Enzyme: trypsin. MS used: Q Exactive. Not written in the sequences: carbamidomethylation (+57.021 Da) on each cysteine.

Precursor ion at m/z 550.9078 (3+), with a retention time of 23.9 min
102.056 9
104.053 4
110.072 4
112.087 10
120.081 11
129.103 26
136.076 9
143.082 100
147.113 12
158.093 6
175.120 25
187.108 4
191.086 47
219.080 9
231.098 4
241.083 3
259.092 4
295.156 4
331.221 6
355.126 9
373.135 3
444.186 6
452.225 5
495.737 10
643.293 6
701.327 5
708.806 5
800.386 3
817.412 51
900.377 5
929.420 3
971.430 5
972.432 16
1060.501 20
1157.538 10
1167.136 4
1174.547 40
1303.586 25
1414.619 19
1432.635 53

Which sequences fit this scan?
SMEENAGDVEEERR
Estimated confidence: confident, 99%

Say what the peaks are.
175.120 = y1 +R, 331.221 = y2 +R, 295.156 = y4 2+ +EE, 817.412 = y6 +VE, 1060.501 = y9 +AGD, 1174.547 = y10 +N, 1303.586 = y11 +E, 1432.635 = y12 +E, 219.080 = b2 +SM, 158.093 = y1-NH3, 701.327 = y5-NH3, 800.386 = y6-NH3, 972.432 = y8-NH3, 643.293 = y11-H2O 2+, 1414.619 = y12-H2O, 191.086 = a2, 231.098 = int EE-CO, 241.083 = int EE-H2O, 259.092 = int EE, 355.126 = int EEN-H2O, 373.135 = int EEN, 102.056 = Imm-E, 104.053 = Imm-M, 112.087 = Imm-R-NH3

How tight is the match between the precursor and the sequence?
Theoretical m/z 550.9057; mass error +3.9 ppm.